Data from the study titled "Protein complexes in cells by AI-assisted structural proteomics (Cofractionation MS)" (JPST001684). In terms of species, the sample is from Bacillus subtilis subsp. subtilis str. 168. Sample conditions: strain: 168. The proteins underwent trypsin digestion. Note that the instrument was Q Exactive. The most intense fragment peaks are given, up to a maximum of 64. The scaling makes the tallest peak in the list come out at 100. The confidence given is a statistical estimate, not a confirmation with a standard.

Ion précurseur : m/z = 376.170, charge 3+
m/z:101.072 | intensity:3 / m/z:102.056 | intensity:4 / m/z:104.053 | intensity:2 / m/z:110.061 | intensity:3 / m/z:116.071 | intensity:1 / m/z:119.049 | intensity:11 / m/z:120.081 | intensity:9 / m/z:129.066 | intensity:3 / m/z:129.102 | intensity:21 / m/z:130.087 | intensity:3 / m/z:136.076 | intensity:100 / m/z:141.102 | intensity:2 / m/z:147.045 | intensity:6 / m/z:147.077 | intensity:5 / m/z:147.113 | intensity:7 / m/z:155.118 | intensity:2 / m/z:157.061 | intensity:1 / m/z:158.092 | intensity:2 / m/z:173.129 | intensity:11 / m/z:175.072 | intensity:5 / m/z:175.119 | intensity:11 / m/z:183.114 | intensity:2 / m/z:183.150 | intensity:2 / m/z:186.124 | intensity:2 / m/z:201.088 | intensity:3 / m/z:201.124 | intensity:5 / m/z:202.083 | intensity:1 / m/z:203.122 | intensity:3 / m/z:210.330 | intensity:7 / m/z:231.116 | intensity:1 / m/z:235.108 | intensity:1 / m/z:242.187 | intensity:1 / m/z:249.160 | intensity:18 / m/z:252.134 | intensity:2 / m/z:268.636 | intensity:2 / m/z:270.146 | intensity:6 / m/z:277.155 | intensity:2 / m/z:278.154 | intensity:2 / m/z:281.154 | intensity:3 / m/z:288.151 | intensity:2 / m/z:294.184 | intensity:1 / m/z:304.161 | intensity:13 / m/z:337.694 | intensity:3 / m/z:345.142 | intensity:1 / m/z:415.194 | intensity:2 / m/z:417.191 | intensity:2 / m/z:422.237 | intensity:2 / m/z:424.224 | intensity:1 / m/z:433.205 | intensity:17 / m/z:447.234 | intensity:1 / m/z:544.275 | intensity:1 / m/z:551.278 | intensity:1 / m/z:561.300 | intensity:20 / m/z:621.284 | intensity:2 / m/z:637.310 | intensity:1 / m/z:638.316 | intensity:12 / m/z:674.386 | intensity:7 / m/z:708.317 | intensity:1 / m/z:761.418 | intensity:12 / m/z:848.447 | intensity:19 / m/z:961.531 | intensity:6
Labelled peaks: 101.072 (imm Q), 102.056 (imm E), 104.053 (imm M), 120.081 (imm F), 201.088 (y2-NH3), 288.151 (b2), 417.191 (b3), 621.284 (b5), 708.317 (b6)
Proposed peptide: MREFGSSNQA (strong)
Mods: none | Molecular formula: C45H71N15O17S | Calculated mass: 1125.4873 Da | Matched intensity: 7% | Cleavages seen: 4 of 9 | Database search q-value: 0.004 | Protein match: Probable fructose-bisphosphate aldolase (fbaA, P13243) | Residues: 276-285 | Organism: Bacillus subtilis